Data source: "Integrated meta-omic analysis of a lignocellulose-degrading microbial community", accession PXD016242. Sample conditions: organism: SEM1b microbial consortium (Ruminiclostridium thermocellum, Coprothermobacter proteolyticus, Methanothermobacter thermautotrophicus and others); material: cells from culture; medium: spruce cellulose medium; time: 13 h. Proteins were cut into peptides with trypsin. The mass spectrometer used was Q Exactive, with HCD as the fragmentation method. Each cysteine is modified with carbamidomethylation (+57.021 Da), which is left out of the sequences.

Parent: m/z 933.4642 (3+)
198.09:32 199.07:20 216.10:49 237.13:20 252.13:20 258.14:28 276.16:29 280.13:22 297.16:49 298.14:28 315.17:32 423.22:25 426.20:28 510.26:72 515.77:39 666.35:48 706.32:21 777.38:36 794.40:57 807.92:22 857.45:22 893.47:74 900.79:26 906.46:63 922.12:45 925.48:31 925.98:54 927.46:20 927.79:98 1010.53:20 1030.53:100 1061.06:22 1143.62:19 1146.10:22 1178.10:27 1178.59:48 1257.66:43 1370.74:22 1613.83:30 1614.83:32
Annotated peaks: none
Hits: unidentified
Observed mass: 2797.371 Da